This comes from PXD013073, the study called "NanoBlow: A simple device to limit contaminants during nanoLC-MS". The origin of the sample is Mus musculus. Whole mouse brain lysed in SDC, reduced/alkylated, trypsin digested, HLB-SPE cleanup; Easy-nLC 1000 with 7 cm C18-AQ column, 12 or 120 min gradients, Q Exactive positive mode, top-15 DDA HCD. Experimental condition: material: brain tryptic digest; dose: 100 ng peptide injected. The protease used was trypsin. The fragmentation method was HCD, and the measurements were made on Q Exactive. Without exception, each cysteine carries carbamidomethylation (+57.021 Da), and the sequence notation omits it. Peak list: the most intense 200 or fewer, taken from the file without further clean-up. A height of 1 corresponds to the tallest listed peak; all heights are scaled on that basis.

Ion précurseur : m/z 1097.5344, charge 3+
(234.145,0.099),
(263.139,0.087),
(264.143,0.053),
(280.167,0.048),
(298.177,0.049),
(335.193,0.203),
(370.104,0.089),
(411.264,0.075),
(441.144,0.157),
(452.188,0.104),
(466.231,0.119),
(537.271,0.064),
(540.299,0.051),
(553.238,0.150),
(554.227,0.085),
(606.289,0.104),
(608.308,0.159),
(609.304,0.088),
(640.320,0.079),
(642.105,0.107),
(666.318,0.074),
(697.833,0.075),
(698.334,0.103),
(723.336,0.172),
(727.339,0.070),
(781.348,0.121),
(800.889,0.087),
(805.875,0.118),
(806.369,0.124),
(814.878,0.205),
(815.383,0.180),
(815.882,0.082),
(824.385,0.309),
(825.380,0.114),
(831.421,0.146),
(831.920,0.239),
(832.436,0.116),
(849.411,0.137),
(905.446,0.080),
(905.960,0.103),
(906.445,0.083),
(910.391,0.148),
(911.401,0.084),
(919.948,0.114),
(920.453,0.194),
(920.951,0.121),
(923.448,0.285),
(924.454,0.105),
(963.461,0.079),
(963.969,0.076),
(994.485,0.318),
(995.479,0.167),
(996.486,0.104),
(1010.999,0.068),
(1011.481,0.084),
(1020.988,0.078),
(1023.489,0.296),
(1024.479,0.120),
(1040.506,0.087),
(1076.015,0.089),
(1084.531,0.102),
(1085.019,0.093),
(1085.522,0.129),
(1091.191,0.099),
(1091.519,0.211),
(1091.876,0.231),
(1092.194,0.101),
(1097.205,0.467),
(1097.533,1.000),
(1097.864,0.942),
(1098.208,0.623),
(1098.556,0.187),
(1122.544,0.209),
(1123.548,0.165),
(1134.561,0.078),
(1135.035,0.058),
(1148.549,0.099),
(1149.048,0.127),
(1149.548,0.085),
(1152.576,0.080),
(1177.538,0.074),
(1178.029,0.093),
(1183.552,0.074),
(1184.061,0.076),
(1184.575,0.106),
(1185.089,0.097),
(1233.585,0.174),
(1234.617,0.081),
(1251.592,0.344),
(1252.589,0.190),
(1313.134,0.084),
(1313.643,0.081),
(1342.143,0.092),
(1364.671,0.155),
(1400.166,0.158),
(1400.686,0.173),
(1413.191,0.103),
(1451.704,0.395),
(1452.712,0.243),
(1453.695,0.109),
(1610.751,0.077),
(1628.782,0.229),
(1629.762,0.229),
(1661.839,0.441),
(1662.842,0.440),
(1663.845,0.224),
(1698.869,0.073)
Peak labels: 234.145 y2 | 335.193 y3 | 466.231 y4 | 537.271 y5 | 608.308 y6 | 723.336 y7 | 824.385 y8 | 923.448 y9 | 994.485 y10 | 1122.544 y11 | 1251.592 y12 | 1364.671 y13 | 1451.704 y14 | 1661.839 y16 | 831.421 y16 2+ | 452.188 b4 | 553.238 b5 | 666.318 b6 | 781.348 b7 | 910.391 b8 | 1023.489 b9 | 640.320 b11 2+ | 697.833 b12 2+ | 814.878 b14 2+ | 919.948 b16 2+ | 963.461 b17 2+ | 1084.531 b19 2+ | 1148.549 b20 2+ | 905.446 y9-H2O | 1233.585 y12-H2O | 1610.751 b14-H2O | 805.875 b14-H2O 2+ | 1010.999 b18-H2O 2+ | 1011.481 b18-NH3 2+ | 1076.015 b19-NH3 2+ | 995.479 a9 | 1091.191 precursor-H2O 3+ | 1097.205 precursor 3+ | 280.167 int PIS-H2O | 298.177 int PIS | 540.299 int PISLE | 698.334 b12 2+ isotope | 815.383 b14 2+ isotope | 815.882 b14 2+ 2nd isotope | 831.920 y16 2+ isotope | 906.445 y9-H2O isotope | 911.401 b8 isotope | 920.453 b16 2+ isotope | 920.951 b16 2+ 2nd isotope | 924.454 y9 isotope | 963.969 b17 2+ isotope | 996.486 a9 isotope | 1091.519 precursor-H2O 3+ isotope | 1097.533 precursor 3+ isotope | 1097.864 precursor 3+ 2nd isotope | 1098.208 precursor 3+ 3rd isotope | 1123.548 y11 isotope | 1149.048 b20 2+ isotope | 1149.548 b20 2+ 2nd isotope | 1252.589 y12 isotope | 1452.712 y14 isotope | 1662.842 y16 isotope | 1663.845 y16 2nd isotope
Candidate: GQEHTIDELKQDSFPISLEQAVTDAAMTSK with an M+1 precursor
Certainty: 90%
Modifications: none
Formula: C140H225N37O52S
Monoisotopic mass: 3288.5820 Da
Intensity explained: 72%
Taxon: Mus musculus